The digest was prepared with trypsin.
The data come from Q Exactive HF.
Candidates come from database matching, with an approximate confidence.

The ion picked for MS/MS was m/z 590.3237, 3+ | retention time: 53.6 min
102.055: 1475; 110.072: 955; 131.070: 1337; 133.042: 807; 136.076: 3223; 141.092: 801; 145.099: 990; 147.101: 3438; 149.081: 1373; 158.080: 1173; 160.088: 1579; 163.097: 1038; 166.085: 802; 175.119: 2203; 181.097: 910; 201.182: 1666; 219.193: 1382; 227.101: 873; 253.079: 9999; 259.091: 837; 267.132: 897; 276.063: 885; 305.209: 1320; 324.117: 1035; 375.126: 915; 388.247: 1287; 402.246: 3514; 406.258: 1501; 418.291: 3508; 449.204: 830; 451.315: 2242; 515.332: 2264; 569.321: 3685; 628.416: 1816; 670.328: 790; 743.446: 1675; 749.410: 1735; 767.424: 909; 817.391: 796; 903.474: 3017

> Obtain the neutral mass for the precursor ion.
1767.949 Da, i.e. (m/z − 1.00728) × 3.

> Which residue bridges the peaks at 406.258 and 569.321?
It works out to 163.063, which fits tyrosine (Y) (residue mass 163.063).

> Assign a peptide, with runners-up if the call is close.
(+304.21)-TYPTVC(+57.02)DLLGAVR 99%

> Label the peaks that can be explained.
- 133.042: imm C(cam)
- 136.076: imm Y
- 175.119: y1
- 402.246: y4
- 406.258: b1
- 515.332: y5
- 569.321: b2
- 628.416: y6
- 743.446: y7
- 749.410: b4-H2O
- 767.424: b4
- 903.474: y8

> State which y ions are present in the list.
y1, y4, y5, y6, y7 and y8.